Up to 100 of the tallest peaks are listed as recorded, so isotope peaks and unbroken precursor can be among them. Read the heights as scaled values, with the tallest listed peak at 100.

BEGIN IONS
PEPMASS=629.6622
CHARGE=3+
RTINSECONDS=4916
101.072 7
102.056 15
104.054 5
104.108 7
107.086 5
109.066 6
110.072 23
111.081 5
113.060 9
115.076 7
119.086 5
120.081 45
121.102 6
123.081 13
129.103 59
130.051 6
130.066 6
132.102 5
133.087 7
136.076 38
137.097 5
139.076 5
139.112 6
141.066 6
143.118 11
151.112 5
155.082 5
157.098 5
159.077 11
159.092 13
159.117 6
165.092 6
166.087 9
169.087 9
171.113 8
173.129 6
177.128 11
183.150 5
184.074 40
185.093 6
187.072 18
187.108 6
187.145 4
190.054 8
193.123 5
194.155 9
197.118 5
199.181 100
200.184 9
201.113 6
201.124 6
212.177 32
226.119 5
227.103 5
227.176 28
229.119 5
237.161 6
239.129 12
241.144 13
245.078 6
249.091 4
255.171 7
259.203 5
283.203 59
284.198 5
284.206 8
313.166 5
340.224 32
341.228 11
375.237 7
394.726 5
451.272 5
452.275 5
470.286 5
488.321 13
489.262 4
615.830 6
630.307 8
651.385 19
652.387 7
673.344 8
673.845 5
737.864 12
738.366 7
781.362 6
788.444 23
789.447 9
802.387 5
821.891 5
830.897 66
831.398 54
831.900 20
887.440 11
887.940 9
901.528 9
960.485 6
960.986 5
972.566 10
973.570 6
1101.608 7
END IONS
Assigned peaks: 375.237 y3 +TRV; 488.321 y4 +L; 651.385 y5 +Y; 788.444 y6 +H; 394.726 y6²⁺; 901.528 y7 +L; 451.272 y7²⁺; 972.566 y8 +A; 1101.608 y9 +E; 615.830 y10²⁺ +E; 673.344 y11²⁺ +D; 737.864 y12²⁺ +E; 802.387 y13²⁺ +E; 830.897 y14²⁺ +G; 887.440 y15²⁺ +L; 227.176 b2 +LL; 284.198 b3 +G; 821.891 y14-H2O²⁺; 199.181 a2; 102.056 immonium E; 110.072 immonium H; 136.076 immonium Y; 200.184 a2+i; 652.387 y5+i; 673.845 y11²⁺+i; 738.366 y12²⁺+i; 789.447 y6+i; 831.398 y14²⁺+i; 831.900 y14²⁺+2i; 887.940 y15²⁺+i; 973.570 y8+i
Candidate: LLGEEDEEALHYLTRV
Conf.: 99%
Molecular formula: C83H131N21O29
Theoretical neutral mass: 1885.9422 Da
Error: +12.0 ppm
Matched intensity: 44%
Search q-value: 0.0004

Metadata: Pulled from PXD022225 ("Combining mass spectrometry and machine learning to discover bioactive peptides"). Taxonomy: Mus musculus. Sample details: material: brain; strain: C57BL/KS; genotype: Lepr db/+; health: lean control; time: age 15 weeks. Proteolytic digestion was not part of the sample preparation. Tandem mass spectra were obtained by HCD.